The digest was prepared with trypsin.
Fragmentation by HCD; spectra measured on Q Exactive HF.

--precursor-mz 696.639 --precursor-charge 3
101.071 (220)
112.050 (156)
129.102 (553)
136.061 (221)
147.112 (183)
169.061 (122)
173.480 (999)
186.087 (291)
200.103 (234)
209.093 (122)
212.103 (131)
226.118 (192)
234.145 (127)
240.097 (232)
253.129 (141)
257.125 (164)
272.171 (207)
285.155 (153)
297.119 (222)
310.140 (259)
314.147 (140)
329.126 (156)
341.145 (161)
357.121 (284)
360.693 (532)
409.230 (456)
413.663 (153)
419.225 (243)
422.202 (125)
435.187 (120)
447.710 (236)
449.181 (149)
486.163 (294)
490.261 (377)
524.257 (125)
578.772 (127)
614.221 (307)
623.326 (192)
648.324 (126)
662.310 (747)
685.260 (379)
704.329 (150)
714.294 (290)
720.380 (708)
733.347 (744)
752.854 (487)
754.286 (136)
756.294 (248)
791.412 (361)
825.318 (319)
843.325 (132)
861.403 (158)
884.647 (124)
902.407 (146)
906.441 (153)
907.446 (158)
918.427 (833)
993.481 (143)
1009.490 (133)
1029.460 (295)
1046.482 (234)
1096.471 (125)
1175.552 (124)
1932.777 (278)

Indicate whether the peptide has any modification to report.
Yes, it bears phosphorylation on Y2.

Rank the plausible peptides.
LY[+79.9663]EQAASAQQGQAGDAGAGSK (99%)

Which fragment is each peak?
147.112 -> y(1) | 234.145 -> y(2) | 419.225 -> y(5) | 490.261 -> y(6) | 662.310 -> y(8) | 733.347 -> y(9) | 861.403 -> y(10) | 918.427 -> y(11) | 1046.482 -> y(12) | 357.121 -> b(2) | 486.163 -> b(3) | 614.221 -> b(4) | 685.260 -> b(5) | 756.294 -> b(6) | 843.325 -> b(7) | 129.102 -> y(1)-H2O | 422.202 -> y(10)-H2O 2+ | 1029.460 -> y(12)-NH3 | 578.772 -> y(13)-H2O 2+ | 825.318 -> b(7)-H2O | 329.126 -> a(2) | 186.087 -> internal GAG | 200.103 -> internal AGA | 257.125 -> internal GQA | 314.147 -> internal QQG | 101.071 -> Imm-Q

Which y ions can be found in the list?
y1, y2, y5, y6, y8, y9, y10, y11 and y12.